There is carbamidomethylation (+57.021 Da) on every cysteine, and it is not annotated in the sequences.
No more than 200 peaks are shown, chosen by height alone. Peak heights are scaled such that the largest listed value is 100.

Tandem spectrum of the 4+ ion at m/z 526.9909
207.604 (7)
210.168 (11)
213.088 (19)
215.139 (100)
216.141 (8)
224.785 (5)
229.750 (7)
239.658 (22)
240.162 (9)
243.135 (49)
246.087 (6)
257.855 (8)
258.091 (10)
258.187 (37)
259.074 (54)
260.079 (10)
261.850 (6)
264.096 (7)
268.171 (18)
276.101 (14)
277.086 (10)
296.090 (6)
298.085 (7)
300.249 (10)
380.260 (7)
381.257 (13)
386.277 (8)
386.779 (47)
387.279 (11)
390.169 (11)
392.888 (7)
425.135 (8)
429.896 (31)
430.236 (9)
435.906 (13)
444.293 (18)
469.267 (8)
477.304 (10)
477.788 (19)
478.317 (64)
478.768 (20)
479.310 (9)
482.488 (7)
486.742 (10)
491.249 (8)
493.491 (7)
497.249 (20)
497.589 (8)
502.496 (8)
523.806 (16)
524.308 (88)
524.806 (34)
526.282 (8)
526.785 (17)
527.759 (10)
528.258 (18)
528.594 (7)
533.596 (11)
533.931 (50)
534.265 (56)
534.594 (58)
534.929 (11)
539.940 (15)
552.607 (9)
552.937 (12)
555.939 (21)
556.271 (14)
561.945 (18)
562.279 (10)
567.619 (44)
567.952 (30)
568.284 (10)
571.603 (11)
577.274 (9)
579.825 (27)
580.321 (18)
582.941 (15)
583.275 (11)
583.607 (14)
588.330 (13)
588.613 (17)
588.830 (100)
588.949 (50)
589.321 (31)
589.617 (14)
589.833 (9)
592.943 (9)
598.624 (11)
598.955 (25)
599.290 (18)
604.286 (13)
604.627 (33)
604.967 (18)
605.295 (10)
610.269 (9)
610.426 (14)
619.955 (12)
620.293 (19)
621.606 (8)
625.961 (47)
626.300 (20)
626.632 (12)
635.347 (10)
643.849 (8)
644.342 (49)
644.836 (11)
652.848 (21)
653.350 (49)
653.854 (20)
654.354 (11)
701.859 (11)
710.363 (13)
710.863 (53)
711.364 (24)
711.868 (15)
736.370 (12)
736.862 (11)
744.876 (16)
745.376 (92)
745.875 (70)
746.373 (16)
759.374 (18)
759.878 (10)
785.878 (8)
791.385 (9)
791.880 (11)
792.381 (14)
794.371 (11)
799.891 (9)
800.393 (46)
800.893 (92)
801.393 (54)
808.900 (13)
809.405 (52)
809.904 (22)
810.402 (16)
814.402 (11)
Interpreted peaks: 268.171 y2 +SR[+6.0201] | 381.257 y3 +L | 478.317 y4 +P | 239.658 y4 2+ | 610.426 y5 +K[+4.0251] | 386.779 y6 2+ +R[+6.0201] | 258.187 y6 3+ | 444.293 y7 2+ +D | 524.308 y8 2+ +C | 588.830 y9 2+ +E | 392.888 y9 3+ | 653.350 y10 2+ +E | 435.906 y10 3+ | 710.863 y11 2+ +D | 794.371 y12 2+ +S[+79.9663] | 621.606 y14 3+ +M[+15.9949]Q | 243.135 b2 +LE | 390.169 b3 +M[+15.9949] | 579.825 y9-H2O 2+ | 644.342 y10-H2O 2+ | 644.836 y10-NH3 2+ | 701.859 y11-H2O 2+ | 745.376 y12-H3PO4 2+ | 809.405 y13-H3PO4 2+ | 215.139 a2 | 502.496 prec-H3PO4 4+ | 259.074 EM[+15.9949]-H2O internal | 276.101 M[+15.9949]Q internal | 277.086 EM[+15.9949] internal | 216.141 a2 13C | 240.162 y4 2+ 13C | 260.079 EM[+15.9949]-H2O internal 13C | 387.279 y6 2+ 13C | 524.806 y8 2+ 13C | 653.854 y10 2+ 13C | 654.354 y10 2+ 13C2 | 711.364 y11 2+ 13C | 711.868 y11 2+ 13C2 | 745.875 y12-H3PO4 2+ 13C | 746.373 y12-H3PO4 2+ 13C2 | 809.904 y13-H3PO4 2+ 13C | 810.402 y13-H3PO4 2+ 13C2
Candidate: LEM[+15.9949]QS[+79.9663]DEECDR[+6.0201]K[+4.0251]PLSR[+6.0201]
Confidence: 99%
Formula: C67[13C]12H130[2H]4N25O35PS2 | Theoretical neutral mass: 2103.9307 Da | Precursor mass error: +1.8 ppm | Intensity explained: 45% | Cleavages seen: 13 of 15 | Observed mass: 2103.934 Da

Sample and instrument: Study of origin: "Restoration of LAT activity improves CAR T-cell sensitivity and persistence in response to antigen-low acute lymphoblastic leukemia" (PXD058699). Sample from Homo sapiens. The peptides result from digestion with trypsin. MS2 spectra: HCD, acquired on Q Exactive HF-X.